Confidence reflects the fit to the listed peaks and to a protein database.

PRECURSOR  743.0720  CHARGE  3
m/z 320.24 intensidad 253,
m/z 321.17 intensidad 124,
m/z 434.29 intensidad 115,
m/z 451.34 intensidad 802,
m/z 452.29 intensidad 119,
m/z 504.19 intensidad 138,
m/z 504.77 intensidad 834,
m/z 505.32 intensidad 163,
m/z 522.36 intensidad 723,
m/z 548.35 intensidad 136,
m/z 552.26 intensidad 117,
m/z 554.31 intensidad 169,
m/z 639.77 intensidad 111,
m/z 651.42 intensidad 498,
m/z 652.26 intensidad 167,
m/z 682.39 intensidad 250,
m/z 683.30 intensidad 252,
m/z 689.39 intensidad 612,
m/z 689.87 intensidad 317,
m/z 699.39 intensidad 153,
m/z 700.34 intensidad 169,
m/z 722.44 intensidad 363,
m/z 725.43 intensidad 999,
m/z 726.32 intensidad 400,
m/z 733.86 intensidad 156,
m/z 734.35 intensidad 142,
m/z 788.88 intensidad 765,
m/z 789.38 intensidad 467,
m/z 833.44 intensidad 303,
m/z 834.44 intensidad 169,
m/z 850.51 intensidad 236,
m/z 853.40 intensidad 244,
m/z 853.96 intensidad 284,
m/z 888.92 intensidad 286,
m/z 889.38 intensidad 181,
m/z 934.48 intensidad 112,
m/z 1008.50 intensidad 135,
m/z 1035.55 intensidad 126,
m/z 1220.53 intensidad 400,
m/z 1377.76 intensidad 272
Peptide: (tmtpro)-Q(deam)VGSGVTTDQVQAEAK(tmtpro)
Confidence: near certain
Formula: C82[13C]14H161N21[15N]4O34 | Precursor error: -2.1 ppm | Share of listed intensity explained: 52% | Measured neutral mass: 2226.194 Da
Ions assigned:
  451.34 y1
  788.88 b13(2+)
  522.36 y2
  689.39 b11(2+)
  651.42 y3
  722.44 y4
  833.44 b6
  888.92 b15(2+)
  1377.76 b11
  853.40 b14(2+)
  850.51 y5
  834.44 b6 13C
  652.26 y3 13C
  505.32 a2 or y2-NH3
  734.35 b5
  1035.55 b8
  452.29 y1 13C
  434.29 b1
  934.48 b7
  639.77 b10(2+)

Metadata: The sample was sourced from Homo sapiens. Conditions of this sample: strain: Ramos; material: cells; extract: streptavidin enrichment of probe-labelled proteins (protein-directed ABPP); method: TMT multiplex, MS3, Orbitrap; multiplexed conditions: DMSO or competitors FWG-1A, FWG-1B, FWG-2A, FWG-2B (50 µM, 3 h) followed by alkyne probes FWG-3A, FWG-3B, FWG-4A, FWG-4B (10 µM, 1 h); fraction: 04. Peptides were generated by digestion with trypsin. Fragmentation by CID. Fragment tolerance: 0.5 m/z.